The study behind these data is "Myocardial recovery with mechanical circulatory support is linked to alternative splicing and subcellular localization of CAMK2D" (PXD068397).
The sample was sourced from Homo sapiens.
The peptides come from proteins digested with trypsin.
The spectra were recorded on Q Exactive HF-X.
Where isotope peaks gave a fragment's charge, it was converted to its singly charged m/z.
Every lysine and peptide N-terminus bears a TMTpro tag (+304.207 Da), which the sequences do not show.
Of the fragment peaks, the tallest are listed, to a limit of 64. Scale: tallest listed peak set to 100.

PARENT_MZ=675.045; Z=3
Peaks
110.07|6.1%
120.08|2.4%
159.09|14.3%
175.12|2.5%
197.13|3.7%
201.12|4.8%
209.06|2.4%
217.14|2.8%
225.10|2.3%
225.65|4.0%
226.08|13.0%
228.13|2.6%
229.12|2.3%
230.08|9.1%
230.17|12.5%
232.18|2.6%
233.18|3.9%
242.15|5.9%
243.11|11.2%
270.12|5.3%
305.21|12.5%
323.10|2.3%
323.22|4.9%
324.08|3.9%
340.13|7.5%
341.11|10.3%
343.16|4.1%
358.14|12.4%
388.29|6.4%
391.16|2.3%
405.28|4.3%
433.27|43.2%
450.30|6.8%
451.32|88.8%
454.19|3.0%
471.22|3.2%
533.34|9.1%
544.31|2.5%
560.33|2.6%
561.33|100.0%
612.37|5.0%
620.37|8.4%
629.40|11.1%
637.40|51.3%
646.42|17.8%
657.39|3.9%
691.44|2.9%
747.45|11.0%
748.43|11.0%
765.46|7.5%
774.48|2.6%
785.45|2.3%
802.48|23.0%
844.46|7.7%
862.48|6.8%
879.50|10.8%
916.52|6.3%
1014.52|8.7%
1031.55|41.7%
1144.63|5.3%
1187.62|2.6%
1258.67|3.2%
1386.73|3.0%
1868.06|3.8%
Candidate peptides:
- QQIQNDLNQWK (very strong, 99%)
Modified residues: only the fixed ones | Calculated mass: 2022.1144 Da | Share of listed intensity explained: 79% | From protein: Desmoplakin (DSP, P15924) | Protein positions: 1858-1868 | Precursor neutral mass: 2022.113 Da | Stretches of unproven order: I3-Q4
Explained peaks:
159.09,immonium W
201.12,int. DL-CO
228.13,int. LN
229.12,int. DL
230.08,int. ND
242.15,int. QI
243.11,int. QN
305.21,cleaved tag
343.16,int. NDL
358.14,int. QND
405.28,a1
433.27,b1
451.32,y1
471.22,int. IQND
533.34,a2
544.31,b2-NH3
561.33,b2
620.37,y2-NH3
637.40,y2
646.42,a3
657.39,b3-NH3
747.45,y3-H2O
748.43,y3-NH3
765.46,y3
774.48,a4
785.45,b4-NH3
802.48,b4
862.48,y4-NH3
879.50,y4
916.52,b5
1014.52,b6-NH3
1031.55,b6
1144.63,b7
1258.67,b8
1386.73,b9